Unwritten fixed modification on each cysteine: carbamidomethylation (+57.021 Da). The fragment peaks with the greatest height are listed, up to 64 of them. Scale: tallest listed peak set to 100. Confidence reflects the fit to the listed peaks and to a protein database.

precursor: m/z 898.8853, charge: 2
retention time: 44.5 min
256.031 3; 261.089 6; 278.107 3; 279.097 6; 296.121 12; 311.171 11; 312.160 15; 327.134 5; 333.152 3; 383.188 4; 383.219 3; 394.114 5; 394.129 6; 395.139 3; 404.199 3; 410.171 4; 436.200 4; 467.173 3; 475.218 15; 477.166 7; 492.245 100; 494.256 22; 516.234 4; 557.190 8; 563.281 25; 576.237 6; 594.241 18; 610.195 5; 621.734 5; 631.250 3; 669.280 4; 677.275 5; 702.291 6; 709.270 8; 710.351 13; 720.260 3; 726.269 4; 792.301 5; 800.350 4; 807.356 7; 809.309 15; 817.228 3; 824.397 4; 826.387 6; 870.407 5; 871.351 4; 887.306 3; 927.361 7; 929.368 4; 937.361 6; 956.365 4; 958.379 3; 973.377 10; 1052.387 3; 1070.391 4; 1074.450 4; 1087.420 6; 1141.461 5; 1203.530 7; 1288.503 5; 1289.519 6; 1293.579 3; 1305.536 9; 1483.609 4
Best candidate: YDDTVDTYNFAPVNY
Assignment confidence: 0.99
Calculated mass: 1795.7577 Da; Precursor mass error: -0.9 ppm; Intensity explained: 56%; Bond coverage: 9 of 14; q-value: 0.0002; Protein match: TonB-dependent receptor (CCNA_02910, A0A0H3CBS1); Residues: 291-305; Order taken from the database: Y1-D2, T4-V5, T7-Y8, P12-V13, N14-Y15
Peak annotations:
- y2 +NY, 296.121
- y4 +PV, 492.245
- y5 +A, 563.281
- y6 +F, 710.351
- y7 +N, 824.397
- y10 +DTY, 1203.530
- b2 +YD, 279.097
- b3 +D, 394.129
- b5 +TV, 594.241
- b6 +D, 709.270
- b8 +TY, 973.377
- b9 +N, 1087.420
- b11 +FA, 1305.536
- y4-NH3, 475.218
- b2-H2O, 261.089
- b4-H2O, 477.166
- b5-H2O, 576.237
- b7-H2O, 792.301
- b9-NH3, 1070.391
- b11-NH3, 1288.503
- internal PVN, 311.171

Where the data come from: The sample was taken from Caulobacter vibrioides NA1000. Sample conditions: strain: NA1000; medium: PYE. The peptides result from digestion with trypsin. The mass spectrometer used for acquisition was timsTOF Pro.